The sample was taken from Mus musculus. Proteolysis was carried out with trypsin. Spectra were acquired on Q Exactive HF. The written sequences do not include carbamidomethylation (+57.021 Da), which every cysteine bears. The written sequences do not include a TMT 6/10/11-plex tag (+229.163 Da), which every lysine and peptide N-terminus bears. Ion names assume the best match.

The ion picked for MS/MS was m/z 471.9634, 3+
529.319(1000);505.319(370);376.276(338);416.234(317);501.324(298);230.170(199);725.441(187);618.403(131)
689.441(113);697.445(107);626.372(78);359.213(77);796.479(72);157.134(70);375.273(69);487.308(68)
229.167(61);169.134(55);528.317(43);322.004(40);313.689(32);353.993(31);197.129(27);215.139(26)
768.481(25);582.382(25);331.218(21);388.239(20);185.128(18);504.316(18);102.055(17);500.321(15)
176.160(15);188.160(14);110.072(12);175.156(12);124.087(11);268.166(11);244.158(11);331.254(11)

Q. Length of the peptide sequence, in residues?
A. 9 amino acid residues.

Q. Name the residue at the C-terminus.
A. Lysine (K).

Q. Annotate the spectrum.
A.
ion	m/z
b3	529.319
y2	505.319
y1	376.276
b2	416.234
a3	501.324
intact tag	230.170
b5	725.441
y3	618.403
y4	689.441
a5	697.445
b4	626.372
b1	359.213
b6	796.479
int(AL-CO)	157.134
y2-H2O	487.308
int(PV-CO)	169.134
int(PV)	197.129
a6	768.481
a1	331.218
a2	388.239
int(AL)	185.128
imm. E	102.055
int(GLP)	268.166
y2-H2O^2	244.158

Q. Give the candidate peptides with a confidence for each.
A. EGLPVALEK, confident